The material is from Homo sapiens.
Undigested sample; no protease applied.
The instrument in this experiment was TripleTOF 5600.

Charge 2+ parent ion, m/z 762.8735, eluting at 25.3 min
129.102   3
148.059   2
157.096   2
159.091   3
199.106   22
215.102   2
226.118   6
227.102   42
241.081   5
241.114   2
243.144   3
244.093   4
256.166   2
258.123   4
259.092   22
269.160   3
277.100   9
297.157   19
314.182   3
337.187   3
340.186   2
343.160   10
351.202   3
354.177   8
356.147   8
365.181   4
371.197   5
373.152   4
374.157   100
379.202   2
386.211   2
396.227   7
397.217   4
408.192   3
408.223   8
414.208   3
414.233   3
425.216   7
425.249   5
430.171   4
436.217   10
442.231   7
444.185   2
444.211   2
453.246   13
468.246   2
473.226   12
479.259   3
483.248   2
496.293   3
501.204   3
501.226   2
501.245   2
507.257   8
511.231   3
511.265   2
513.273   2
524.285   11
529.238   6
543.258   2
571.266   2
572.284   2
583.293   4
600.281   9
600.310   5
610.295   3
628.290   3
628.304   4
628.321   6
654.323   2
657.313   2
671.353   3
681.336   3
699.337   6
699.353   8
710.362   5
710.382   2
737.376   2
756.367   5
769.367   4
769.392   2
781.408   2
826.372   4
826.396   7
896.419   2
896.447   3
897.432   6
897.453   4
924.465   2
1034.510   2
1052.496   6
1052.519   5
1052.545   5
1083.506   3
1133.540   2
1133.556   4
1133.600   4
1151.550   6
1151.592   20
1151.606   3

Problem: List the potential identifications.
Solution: GVVDAWAGPAQVPEE
Match confidence: 0.99

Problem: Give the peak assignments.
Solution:
a2: 129.102
y1: 148.059
b2: 157.096
imm W: 159.091
internal-PE-CO: 199.106
internal-VD: 215.102
internal-AGP: 226.118
internal-PE: 227.102
b3: 256.166
internal-AW: 258.123
y2-H2O: 259.092
y2: 277.100
internal-PAQ: 297.157
internal-GPAQ: 354.177
y3-H2O: 356.147
b4: 371.197
internal-DAW: 373.152
y3: 374.157
internal-PAQV: 396.227
a5: 414.233
b5: 442.231
internal-DAWA: 444.185
y4: 473.226
b6-H2O: 610.295
b6: 628.304
a7: 671.353
b7-H2O: 681.336
b7: 699.353
b8: 756.367
y7: 769.367
y8: 826.396
y9: 897.432
b10: 924.465
b11-H2O: 1034.510
b11: 1052.519
y10: 1083.506
b12-H2O: 1133.556
b12: 1151.592

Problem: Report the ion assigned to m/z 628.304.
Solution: The ion b6 gives the peak at m/z 628.304; it corresponds to the first 6 residues (GVVDAW), charge 1+.

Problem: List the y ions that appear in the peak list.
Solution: y1, y2, y3, y4, y7, y8, y9 and y10.